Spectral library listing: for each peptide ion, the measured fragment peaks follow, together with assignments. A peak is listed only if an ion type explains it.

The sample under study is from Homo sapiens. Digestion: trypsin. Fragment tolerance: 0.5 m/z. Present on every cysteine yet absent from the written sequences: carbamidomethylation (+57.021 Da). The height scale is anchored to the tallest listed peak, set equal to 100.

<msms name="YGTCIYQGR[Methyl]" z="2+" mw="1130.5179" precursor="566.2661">
<productMz>171.1 189.1 193.1 221.1 246.2 294.2 304.1 322.1 357.2 374.2 375.2 405.6 447.2 520.2 537.2 538.2 557.1 577.2 595.2 650.3 651.3 810.4 811.3 911.4 912.4 943.4 944.5 950.4 968.5 969.5</productMz>
<y>4 6 11 27 29 4 5 12 7 30 8 11 13 6 100 25 14 5 3 64 17 55 19 18 9 6 4 4 39 23</y>
<ion>"y1-H2O" "y1" "a2" "b2" "y2" "a3" "b3-H2O" "b3" "y3-NH3" "y3" "y3 iso1" "y6^2+" "y7-H2O^2+" "y4-NH3" "y4" "y4 iso1" "p-H2O^2+" "b5-H2O" "b5" "y5" "y5 iso1" "y6" "y6 iso1" "y7" "y7 iso1" "b8" "b8 iso1" "y8-H2O" "y8" "y8 iso1"</ion>
</msms>
Match confidence: highly likely, 90%